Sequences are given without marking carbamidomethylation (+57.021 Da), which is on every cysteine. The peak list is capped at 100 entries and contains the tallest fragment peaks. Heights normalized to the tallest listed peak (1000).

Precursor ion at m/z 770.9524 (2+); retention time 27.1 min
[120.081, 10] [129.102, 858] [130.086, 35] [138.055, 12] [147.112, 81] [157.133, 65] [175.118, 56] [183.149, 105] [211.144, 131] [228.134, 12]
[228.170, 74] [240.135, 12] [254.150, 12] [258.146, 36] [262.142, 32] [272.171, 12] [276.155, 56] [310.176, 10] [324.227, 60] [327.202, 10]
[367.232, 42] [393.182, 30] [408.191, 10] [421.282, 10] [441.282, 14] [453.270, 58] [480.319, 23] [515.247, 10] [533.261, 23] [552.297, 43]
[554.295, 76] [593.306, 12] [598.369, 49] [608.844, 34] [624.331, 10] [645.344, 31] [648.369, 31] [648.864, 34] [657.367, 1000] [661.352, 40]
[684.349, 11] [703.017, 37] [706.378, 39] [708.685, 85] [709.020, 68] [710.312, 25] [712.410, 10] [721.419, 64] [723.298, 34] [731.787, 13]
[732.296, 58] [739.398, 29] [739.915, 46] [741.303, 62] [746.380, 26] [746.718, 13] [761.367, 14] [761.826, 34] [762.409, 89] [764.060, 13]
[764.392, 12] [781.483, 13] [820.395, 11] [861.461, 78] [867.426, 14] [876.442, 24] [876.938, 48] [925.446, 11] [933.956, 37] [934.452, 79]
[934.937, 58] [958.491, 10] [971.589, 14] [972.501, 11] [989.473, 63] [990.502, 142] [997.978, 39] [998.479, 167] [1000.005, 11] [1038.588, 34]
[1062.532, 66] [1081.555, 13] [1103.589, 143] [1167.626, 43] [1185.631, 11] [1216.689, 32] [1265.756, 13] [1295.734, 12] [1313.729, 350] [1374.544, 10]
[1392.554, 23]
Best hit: VKPLLEVTKQEEK
Match confidence: confident
Other possibilities: none close
Formula: C69H121N17O22 | Share of listed intensity explained: 63% | Bond coverage: 11 of 12 | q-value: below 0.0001 | Precursor neutral mass: 1539.890 Da | Order taken from the database: Q10-E11
Peak identities: y11(2+) = 657.367 | y1-H2O = 129.102 | y11 = 1313.729 | y9 = 1103.589 | y8 = 990.502 | b2-NH3 = 211.144 | y6 = 762.409 | y1 = 147.112 | y7 = 861.461 | b2 = 228.170 | y12(2+) = 721.419 | internal-PLL = 324.227 | internal-PLLE = 453.270 | y2 = 276.155 | y9(2+) = 552.297 | y5 = 661.352 | y2-H2O = 258.146 | y1-NH3 = 130.086 | y10(2+) = 608.844 | y11-NH3(2+) = 648.864 | y10 = 1216.689 | y11-H2O(2+) = 648.369 | y4 = 533.261 | b11 = 1265.756 | y11-H2O = 1295.734 | y8-H2O = 972.501 | b4-NH3 = 421.282 | y12-H2O(2+) = 712.410 | y4-H2O = 515.247

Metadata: Biological source: Nasonia vitripennis. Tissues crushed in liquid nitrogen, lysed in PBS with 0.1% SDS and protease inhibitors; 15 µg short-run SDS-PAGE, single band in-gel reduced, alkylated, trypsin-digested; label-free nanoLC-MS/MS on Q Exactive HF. Enzyme used for proteolysis: trypsin. Mass spectrometer used: Q Exactive HF.